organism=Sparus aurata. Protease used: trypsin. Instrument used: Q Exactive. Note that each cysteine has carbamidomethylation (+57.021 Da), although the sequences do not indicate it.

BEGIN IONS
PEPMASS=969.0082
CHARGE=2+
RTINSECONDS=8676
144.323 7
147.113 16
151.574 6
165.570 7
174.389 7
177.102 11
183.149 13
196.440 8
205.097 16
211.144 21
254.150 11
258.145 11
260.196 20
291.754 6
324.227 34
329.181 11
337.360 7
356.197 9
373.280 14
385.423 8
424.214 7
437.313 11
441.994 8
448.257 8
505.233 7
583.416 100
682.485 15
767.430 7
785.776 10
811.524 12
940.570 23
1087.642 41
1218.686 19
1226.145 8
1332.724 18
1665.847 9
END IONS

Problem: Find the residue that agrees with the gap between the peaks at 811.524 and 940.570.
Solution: Here the gap is 129.046, a match for glutamate (E) with its residue mass of 129.043.

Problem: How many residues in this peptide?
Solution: A total of 17 residues.

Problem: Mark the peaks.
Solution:
147.11 y1
260.20 y2
373.28 y3
583.42 y5
682.49 y6
811.52 y7
940.57 y8
1087.64 y9
1218.69 y10
1332.72 y11
1665.85 y14
329.18 b4
254.15 b3-H2O
177.10 int GF-CO
183.15 int PI-CO
205.10 int GF
211.14 int PI
258.15 int SIG
324.23 int PII
437.31 int PIII

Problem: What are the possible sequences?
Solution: ASIGFENMFEEVPIIIK (confidence 0.99)